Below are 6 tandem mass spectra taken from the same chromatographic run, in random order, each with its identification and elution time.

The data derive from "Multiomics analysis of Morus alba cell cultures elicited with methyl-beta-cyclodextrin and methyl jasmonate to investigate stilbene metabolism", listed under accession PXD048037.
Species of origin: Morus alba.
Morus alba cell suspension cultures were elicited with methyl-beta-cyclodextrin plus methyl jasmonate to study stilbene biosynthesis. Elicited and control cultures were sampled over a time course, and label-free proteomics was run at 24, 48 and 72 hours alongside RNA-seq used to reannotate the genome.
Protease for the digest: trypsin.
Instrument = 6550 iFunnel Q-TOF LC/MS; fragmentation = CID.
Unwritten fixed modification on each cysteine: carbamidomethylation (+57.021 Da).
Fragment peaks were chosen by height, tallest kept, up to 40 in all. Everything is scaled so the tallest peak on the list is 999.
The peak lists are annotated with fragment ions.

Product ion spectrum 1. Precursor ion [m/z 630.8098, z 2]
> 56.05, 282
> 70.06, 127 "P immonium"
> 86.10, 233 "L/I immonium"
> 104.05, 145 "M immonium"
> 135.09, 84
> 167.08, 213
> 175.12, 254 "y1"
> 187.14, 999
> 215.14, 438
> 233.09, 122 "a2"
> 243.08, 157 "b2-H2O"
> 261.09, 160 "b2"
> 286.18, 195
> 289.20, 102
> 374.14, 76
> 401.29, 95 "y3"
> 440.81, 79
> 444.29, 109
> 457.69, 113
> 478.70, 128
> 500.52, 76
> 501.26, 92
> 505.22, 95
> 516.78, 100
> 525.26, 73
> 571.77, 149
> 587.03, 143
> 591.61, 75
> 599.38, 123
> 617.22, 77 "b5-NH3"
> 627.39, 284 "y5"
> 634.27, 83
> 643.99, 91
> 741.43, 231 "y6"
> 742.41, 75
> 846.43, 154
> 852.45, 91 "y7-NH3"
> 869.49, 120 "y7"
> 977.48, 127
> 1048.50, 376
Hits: {"EMMQNPELLR": 0.99}
RT: 46.4 min

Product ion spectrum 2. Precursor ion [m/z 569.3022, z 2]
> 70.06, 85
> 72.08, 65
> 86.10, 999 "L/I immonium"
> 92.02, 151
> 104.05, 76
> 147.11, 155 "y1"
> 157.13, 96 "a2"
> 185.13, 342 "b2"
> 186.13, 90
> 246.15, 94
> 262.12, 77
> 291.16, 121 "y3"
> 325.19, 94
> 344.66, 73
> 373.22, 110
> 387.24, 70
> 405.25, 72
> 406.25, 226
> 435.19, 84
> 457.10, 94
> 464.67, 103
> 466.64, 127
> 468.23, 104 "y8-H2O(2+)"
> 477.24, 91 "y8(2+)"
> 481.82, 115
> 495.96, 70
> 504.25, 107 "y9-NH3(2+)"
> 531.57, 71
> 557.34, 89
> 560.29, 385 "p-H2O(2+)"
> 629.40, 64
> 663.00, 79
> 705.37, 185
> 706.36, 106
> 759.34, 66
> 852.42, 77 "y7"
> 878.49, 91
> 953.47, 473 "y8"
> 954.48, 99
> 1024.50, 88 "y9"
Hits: {"IATFWIDSGK": 0.99}
RT: 60.5 min

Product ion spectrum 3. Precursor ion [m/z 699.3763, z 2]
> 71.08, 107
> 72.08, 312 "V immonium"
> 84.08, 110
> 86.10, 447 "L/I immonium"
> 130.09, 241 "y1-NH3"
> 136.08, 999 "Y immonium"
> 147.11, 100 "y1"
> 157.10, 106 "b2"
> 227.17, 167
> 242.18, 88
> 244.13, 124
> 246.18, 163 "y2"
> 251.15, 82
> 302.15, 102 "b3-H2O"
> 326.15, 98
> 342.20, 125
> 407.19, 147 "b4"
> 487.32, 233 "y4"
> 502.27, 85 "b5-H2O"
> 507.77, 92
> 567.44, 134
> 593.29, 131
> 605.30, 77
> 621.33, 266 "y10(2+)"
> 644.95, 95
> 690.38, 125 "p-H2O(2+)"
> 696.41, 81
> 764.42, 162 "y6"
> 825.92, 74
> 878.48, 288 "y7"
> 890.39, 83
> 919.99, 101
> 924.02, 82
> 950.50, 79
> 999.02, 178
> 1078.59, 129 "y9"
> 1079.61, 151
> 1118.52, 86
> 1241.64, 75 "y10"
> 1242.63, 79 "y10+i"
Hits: {"GVYSLNNYLQVK": 0.99}
RT: 62.9 min

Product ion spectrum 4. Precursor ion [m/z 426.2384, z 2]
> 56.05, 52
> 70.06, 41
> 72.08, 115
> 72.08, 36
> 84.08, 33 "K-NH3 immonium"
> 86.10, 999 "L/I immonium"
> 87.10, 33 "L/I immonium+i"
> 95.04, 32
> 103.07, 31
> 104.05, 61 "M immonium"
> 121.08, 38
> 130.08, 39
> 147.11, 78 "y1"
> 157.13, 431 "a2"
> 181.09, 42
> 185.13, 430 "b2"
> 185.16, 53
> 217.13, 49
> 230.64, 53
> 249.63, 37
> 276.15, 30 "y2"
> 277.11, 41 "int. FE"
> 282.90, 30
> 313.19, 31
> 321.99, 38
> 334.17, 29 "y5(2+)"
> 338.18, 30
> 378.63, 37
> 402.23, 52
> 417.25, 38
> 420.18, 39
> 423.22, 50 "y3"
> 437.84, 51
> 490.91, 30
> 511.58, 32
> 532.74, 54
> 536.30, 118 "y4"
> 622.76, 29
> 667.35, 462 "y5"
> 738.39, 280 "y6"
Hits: {"LAMLFEK": 0.99}
RT: 54.3 min

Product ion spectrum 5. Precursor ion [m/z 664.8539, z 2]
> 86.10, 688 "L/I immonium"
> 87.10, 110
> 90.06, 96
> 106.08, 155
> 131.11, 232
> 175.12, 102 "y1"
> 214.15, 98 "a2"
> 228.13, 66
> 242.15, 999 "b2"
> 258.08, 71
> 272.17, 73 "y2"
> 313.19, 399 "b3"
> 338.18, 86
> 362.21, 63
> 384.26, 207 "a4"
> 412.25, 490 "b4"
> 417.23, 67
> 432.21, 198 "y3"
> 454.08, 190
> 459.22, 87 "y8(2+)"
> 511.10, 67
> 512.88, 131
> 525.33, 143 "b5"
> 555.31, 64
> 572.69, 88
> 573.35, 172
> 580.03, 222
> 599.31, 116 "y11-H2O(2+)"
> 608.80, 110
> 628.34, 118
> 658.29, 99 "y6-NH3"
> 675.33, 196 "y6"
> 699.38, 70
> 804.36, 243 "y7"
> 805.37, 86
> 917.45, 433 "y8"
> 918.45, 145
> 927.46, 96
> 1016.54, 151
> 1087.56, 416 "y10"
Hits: {"IQAVIESGVCPR": 0.99}
RT: 40.9 min

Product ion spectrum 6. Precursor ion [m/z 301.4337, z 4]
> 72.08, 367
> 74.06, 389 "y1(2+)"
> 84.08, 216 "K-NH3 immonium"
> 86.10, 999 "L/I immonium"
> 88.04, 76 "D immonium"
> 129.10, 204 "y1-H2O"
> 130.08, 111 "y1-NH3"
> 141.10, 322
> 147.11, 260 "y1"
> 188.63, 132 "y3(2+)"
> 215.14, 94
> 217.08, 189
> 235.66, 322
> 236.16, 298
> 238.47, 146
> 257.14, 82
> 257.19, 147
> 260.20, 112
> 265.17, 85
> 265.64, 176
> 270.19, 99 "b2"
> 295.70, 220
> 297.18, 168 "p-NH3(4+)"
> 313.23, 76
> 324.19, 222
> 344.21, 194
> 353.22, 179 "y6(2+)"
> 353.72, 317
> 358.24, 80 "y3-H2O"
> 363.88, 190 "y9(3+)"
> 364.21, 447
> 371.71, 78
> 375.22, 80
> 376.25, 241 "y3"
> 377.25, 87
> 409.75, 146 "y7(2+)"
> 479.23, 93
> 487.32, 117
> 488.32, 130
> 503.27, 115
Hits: {"LRDIDTITKK": 0.99}
RT: 22.3 min